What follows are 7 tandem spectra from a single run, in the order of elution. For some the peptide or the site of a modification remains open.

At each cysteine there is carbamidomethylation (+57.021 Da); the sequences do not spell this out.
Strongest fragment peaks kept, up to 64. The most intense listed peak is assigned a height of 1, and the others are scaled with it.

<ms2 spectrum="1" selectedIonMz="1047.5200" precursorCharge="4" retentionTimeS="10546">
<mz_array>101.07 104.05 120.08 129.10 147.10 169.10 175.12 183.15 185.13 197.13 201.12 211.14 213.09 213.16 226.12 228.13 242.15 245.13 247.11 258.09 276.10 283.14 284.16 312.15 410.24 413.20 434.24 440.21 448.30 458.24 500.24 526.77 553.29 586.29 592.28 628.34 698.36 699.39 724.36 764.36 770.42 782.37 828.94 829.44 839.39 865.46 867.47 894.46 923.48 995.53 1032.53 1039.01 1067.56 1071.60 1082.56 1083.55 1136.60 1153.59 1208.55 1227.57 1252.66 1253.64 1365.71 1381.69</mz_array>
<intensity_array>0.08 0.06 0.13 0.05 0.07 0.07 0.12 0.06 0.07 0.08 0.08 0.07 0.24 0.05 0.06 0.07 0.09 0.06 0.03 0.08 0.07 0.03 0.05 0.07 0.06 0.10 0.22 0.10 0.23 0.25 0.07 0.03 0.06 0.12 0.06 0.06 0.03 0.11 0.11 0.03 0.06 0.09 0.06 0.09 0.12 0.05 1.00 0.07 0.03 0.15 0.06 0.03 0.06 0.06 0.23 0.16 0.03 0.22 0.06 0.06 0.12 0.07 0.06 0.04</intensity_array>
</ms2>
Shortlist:
- YTLSYTAGPQGSPLSDPDVQITGNN[+0.9840]IMLVASQPALQGPER, probability 25%
- YTLSYTAGPQGSPLSDPDVQITGN[+0.9840]NIMLVASQPALQGPER, probability 25%
- YTLSYTAGPQGSPLSDPDVQ[+0.9840]ITGNNIMLVASQPALQGPER, probability 15%
- YTLSYTAGPQGSPLSDPDVQITGNNIMLVASQPALQGPER isolated at M+1, probability 10%
Labelled peaks (top candidate):
* 101.07 = imm Q
* 104.05 = imm M
* 169.10 = int PA
* 175.12 = y1
* 183.15 = int PL-CO
* 185.13 = int AL
* 201.12 = int LS
* 211.14 = int PL
* 213.09 = int DP
* 213.16 = int LV
* 226.12 = int PQ
* 228.13 = int VQ
* 242.15 = int QI
* 245.13 = int IM
* 247.11 = b2-H2O
* 283.14 = int GPQ
* 312.15 = int PDV
* 410.24 = int QPAL
* 413.20 = int PLSD
* 434.24 = y8++
* 440.21 = int PDVQ
* 458.24 = y4
* 553.29 = int PDVQI
* 586.29 = y5
* 699.39 = y6
* 770.42 = y7
* 782.37 = b7-H2O
* 839.39 = b8-H2O
* 867.47 = y8
* 995.53 = y9
* 1082.56 = y10
* 1153.59 = y11
* 1208.55 = b12-H2O
* 1252.66 = y12

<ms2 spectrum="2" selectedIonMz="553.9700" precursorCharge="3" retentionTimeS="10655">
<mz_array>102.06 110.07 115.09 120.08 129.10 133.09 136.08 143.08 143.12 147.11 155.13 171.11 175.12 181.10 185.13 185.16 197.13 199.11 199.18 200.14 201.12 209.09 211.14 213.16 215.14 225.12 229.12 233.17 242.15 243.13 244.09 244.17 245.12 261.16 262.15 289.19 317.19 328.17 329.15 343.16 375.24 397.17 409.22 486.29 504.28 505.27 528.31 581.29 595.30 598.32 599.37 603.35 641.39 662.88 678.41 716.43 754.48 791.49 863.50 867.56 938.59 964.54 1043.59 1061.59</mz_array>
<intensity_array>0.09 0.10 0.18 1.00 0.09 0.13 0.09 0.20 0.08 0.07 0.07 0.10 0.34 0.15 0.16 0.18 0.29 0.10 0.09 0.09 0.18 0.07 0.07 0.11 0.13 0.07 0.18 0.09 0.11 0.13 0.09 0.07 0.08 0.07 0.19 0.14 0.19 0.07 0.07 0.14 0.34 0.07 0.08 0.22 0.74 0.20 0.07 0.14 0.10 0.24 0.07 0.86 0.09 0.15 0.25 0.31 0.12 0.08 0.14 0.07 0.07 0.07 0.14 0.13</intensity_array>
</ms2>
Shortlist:
- AAVEN[+0.9840]LPTFLVELSR, probability 65%
- AAVENLPTFLVELSR isolated at M+1, probability 30%
Labelled peaks (top candidate):
* 102.06 = imm E
* 115.09 = a2
* 120.08 = imm F
* 143.08 = b2
* 143.12 = int AV-CO
* 171.11 = int AV
* 175.12 = y1
* 181.10 = int PT-H2O
* 185.16 = int LV-CO
* 199.11 = int PT
* 201.12 = int LS
* 211.14 = int LP
* 213.16 = int LV
* 215.14 = int EL-CO
* 225.12 = int EL-H2O
* 229.12 = int VE
* 233.17 = int FL-CO
* 242.15 = b3
* 243.13 = int EL
* 245.12 = y2-NH3
* 261.16 = int FL
* 262.15 = y2
* 375.24 = y3
* 504.28 = y4
* 581.29 = b6-H2O
* 603.35 = y5
* 716.43 = y6
* 863.50 = y7
* 964.54 = y8
* 1043.59 = y9-H2O
* 1061.59 = y9

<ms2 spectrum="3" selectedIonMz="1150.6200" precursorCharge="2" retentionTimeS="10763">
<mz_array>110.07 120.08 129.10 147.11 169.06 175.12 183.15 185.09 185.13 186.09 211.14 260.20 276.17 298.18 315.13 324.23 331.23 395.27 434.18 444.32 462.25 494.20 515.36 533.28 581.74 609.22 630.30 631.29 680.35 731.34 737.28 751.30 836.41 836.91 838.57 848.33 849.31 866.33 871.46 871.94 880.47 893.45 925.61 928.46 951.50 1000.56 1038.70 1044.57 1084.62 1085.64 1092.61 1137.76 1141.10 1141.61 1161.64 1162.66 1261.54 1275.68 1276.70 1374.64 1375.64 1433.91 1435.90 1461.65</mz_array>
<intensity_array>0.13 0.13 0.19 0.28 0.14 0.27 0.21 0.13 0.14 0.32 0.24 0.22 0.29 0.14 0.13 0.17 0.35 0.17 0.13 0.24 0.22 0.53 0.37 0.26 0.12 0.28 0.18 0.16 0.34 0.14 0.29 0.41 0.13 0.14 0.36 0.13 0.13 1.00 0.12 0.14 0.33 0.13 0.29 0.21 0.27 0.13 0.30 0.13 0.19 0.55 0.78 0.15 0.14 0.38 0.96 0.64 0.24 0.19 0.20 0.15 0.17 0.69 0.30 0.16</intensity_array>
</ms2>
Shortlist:
- DPSGHDQEPQAVLSPLIAIALK isolated at M+1, probability 90%
Molecular formula: C102H167N27O33
Calculated mass: 2298.2220 Da
Labelled peaks:
* 110.07 = imm H
* 129.10 = y1-H2O
* 147.11 = y1
* 183.15 = int PL-CO
* 185.09 = a2
* 185.13 = int IA
* 211.14 = int PL
* 260.20 = y2
* 298.18 = int LSP
* 324.23 = int PLI
* 331.23 = y3
* 395.27 = int PLIA
* 444.32 = y4
* 494.20 = b5
* 515.36 = y5
* 581.74 = b11++
* 609.22 = b6
* 631.29 = b12++
* 731.34 = b14++
* 737.28 = b7
* 836.41 = b16++
* 836.91 = b16++ M+1
* 838.57 = y8
* 848.33 = b8-H2O
* 849.31 = b8-NH3
* 866.33 = b8
* 925.61 = y9
* 928.46 = b18++
* 1000.56 = y19++
* 1038.70 = y10
* 1092.61 = y21++
* 1137.76 = y11
* 1141.10 = precursor-H2O++
* 1141.61 = precursor-NH3++
* 1261.54 = b12
* 1374.64 = b13
* 1375.64 = b13 M+1
* 1433.91 = y14
* 1461.65 = b14

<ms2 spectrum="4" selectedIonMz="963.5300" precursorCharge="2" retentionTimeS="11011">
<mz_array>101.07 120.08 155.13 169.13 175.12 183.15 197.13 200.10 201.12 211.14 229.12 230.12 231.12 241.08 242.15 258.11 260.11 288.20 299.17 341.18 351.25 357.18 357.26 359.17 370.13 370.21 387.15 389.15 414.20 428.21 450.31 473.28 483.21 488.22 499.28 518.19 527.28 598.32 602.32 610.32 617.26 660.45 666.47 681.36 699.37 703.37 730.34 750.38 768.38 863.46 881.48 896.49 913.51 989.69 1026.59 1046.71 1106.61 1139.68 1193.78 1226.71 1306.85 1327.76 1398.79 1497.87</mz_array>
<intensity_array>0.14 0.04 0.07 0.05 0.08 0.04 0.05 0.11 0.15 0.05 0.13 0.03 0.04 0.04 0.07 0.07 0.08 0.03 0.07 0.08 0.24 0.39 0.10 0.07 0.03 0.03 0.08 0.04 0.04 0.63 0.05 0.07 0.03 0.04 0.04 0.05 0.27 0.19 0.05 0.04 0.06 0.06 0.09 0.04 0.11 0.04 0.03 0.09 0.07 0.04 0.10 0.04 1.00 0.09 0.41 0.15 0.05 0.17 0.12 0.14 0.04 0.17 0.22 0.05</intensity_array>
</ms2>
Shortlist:
- DIQAVATSLLPLTEANLR isolated at M+1, probability 90%
Molecular formula: C84H145N23O28
Calculated mass: 1924.0629 Da
Labelled peaks:
* 101.07 = imm Q
* 175.12 = y1
* 183.15 = int LP-CO
* 200.10 = int QA
* 201.12 = a2
* 211.14 = int LP
* 229.12 = b2
* 242.15 = int IQ
* 288.20 = y2
* 299.17 = int QAV
* 357.18 = b3
* 370.21 = int QAVA
* 428.21 = b4
* 473.28 = y4
* 499.28 = a5
* 527.28 = b5
* 598.32 = b6
* 602.32 = y5
* 681.36 = b7-H2O
* 699.37 = b7
* 703.37 = y6
* 768.38 = b8-H2O
* 881.48 = b9-H2O
* 896.49 = y8-NH3
* 913.51 = y8
* 1026.59 = y9
* 1139.68 = y10
* 1226.71 = y11
* 1327.76 = y12
* 1398.79 = y13
* 1497.87 = y14

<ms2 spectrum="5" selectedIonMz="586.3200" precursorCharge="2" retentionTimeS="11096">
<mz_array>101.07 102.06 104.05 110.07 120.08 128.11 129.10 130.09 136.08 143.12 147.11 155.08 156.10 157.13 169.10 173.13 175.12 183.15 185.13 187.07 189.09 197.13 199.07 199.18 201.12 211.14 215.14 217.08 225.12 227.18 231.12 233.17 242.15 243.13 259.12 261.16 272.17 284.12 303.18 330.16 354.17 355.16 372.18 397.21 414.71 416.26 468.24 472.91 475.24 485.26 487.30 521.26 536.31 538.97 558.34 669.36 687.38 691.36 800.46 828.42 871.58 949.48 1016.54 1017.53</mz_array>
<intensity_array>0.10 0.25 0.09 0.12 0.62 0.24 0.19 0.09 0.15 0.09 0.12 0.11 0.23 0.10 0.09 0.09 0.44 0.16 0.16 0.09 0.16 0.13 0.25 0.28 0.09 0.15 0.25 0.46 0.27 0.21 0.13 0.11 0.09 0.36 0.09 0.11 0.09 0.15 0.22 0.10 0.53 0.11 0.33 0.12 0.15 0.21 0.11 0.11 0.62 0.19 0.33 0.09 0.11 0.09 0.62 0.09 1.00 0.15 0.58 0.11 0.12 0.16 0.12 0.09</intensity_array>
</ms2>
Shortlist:
- [+42.0106]-LSELEAALQR, probability 99%
Molecular formula: C50H86N14O18
Calculated mass: 1170.6245 Da
Labelled peaks:
* 101.07 = imm Q
* 102.06 = imm E
* 128.11 = a1
* 156.10 = b1
* 157.13 = int AL-CO
* 175.12 = y1
* 185.13 = int AL
* 189.09 = int SE-CO
* 199.07 = int SE-H2O
* 215.14 = a2
* 217.08 = int SE
* 225.12 = b2-H2O
* 242.15 = int LQ
* 243.13 = b2
* 303.18 = y2
* 330.16 = int SEL
* 354.17 = b3-H2O
* 372.18 = b3
* 416.26 = y3
* 485.26 = b4
* 487.30 = y4
* 558.34 = y5
* 669.36 = y6-H2O
* 687.38 = y6
* 800.46 = y7
* 1016.54 = y9

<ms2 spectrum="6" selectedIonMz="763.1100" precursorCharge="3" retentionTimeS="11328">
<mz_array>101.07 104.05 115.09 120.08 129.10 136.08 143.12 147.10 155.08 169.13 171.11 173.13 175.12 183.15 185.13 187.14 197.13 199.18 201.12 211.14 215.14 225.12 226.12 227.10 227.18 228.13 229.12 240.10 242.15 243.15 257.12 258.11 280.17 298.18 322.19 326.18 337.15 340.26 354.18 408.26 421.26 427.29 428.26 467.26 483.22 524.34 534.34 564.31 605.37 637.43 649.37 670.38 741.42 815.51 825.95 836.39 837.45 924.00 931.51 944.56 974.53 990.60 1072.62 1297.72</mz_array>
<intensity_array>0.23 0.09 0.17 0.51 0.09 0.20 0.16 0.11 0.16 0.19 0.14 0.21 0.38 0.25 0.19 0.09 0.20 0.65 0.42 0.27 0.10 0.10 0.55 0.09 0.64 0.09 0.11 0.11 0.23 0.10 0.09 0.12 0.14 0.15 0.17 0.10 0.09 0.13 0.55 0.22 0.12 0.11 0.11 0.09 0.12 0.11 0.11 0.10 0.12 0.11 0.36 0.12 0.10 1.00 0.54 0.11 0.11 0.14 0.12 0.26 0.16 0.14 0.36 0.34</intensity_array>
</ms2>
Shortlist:
- LILSPLPGAQPQQEPLALVFR, probability 99%
Molecular formula: C107H175N27O28
Calculated mass: 2286.3100 Da
Labelled peaks:
* 101.07 = imm Q
* 120.08 = imm F
* 155.08 = int PG
* 173.13 = int LS-CO
* 175.12 = y1
* 183.15 = int PL-CO
* 185.13 = int LA
* 199.18 = a2
* 201.12 = int LS
* 211.14 = int PL
* 226.12 = int QP
* 227.10 = int EP
* 227.18 = b2
* 240.10 = int QE-H2O
* 257.12 = int QQ
* 258.11 = int QE
* 280.17 = int LSP-H2O
* 298.18 = int LSP
* 322.19 = y2
* 340.26 = b3
* 354.18 = int QPQ
* 408.26 = y7++
* 421.26 = y3
* 427.29 = b4
* 483.22 = int PQQE
* 524.34 = b5
* 534.34 = y4
* 564.31 = int PLPGAQ
* 605.37 = y5
* 637.43 = b6
* 649.37 = y11++
* 815.51 = y7
* 825.95 = y15++
* 944.56 = y8
* 974.53 = y18++
* 990.60 = b10
* 1072.62 = y9
* 1297.72 = y11

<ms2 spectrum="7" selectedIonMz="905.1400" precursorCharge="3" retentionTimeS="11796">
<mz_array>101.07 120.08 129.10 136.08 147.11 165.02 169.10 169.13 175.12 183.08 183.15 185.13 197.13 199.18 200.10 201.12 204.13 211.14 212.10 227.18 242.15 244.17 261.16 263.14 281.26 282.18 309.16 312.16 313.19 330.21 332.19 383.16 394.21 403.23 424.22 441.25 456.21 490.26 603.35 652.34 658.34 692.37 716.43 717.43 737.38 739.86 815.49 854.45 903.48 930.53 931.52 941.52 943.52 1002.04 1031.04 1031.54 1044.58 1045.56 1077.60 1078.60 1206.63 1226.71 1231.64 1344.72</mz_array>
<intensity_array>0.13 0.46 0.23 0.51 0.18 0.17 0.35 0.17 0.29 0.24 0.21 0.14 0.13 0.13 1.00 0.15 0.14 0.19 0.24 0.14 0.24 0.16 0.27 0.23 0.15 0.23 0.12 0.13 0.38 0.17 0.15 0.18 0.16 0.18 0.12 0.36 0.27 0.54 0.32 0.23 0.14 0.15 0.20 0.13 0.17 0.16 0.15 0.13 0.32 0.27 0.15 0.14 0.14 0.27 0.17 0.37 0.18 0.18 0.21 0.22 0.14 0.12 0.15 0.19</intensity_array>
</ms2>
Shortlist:
- AQLQPNPPAQLANYEFDVLISAAGGK isolated at M+1, probability 90%
Molecular formula: C122H190N32O38
Calculated mass: 2711.3919 Da
Labelled peaks:
* 101.07 = imm Q
* 120.08 = imm F
* 129.10 = y1-H2O
* 136.08 = imm Y
* 147.11 = y1
* 169.10 = int PA
* 183.08 = b2-NH3
* 185.13 = int LA
* 199.18 = int LI-CO
* 200.10 = b2
* 201.12 = int IS
* 204.13 = y2
* 212.10 = int PN
* 227.18 = int LI
* 242.15 = int QL
* 261.16 = y3
* 309.16 = int PNP
* 313.19 = b3
* 332.19 = y4
* 394.21 = int PPAQ
* 403.23 = y5
* 424.22 = b4-NH3
* 441.25 = b4
* 490.26 = y6
* 603.35 = y7
* 652.34 = b6
* 716.43 = y8
* 815.49 = y9
* 930.53 = y10
* 1031.04 = y20++
* 1031.54 = y20++ M+1
* 1077.60 = y11
* 1078.60 = y11 M+1
* 1206.63 = y12

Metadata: The sample was prepared from Homo sapiens. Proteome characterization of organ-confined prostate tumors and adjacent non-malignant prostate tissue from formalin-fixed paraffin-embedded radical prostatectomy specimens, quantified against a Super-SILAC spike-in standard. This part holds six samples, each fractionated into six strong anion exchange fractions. Sample conditions: material: prostate tissue, FFPE radical prostatectomy; method: Super-SILAC spike-in standard, Q Exactive; extract: whole cell protein extract, FASP digest, SAX fractionation. The protein sample was treated with trypsin for digestion. Fragmentation technique: HCD.